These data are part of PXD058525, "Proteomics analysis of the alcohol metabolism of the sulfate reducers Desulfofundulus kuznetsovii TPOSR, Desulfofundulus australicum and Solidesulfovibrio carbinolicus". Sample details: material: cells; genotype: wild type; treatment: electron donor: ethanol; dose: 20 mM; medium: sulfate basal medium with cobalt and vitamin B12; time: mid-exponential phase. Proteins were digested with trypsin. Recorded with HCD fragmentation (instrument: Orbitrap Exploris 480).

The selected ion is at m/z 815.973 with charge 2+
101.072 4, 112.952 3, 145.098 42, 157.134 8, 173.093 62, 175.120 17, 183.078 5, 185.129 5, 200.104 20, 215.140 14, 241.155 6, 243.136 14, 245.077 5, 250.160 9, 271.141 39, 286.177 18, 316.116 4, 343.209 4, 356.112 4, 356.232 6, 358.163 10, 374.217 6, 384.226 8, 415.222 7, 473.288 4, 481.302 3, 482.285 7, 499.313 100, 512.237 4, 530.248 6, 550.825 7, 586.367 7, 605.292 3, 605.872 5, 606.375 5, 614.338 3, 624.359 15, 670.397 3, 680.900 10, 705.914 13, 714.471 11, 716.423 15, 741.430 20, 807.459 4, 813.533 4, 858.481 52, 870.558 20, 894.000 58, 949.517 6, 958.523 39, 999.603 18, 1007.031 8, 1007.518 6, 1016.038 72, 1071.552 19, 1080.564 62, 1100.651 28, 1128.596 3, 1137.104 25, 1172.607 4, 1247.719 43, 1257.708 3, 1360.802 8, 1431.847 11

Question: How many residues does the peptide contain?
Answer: 16 residues in total.

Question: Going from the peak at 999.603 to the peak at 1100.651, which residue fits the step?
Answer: Spacing 101.048 -> threonine (T), residue mass 101.048.

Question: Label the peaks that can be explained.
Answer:
y(1)	175.120
y(4)	374.217
y(5)	473.288
y(6)	586.367
y(7)	714.471
y(8)	813.533
y(9)	870.558
y(10)	999.603
y(11)	1100.651
y(11)++	550.825
y(12)	1247.719
y(12)++	624.359
y(13)	1360.802
y(13)++	680.900
y(14)	1431.847
y(14)++	716.423
b(2)	200.104
b(3)	271.141
b(4)	384.226
b(12)	1257.708
b(2)-NH3	183.078
b(6)-H2O	614.338
a(4)	356.232
p-NH3++	807.459
Q immonium	101.072

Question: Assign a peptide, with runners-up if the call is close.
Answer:
#1 AQAIFTEGVKLVAAGR (99%)

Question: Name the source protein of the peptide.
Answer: Chaperonin GroEL (groL, A0A4V0YRB5, Solidesulfovibrio carbinolicus), residues 96 to 111.

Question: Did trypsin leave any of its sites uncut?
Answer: Cleavage did not occur after K10; the total is 1.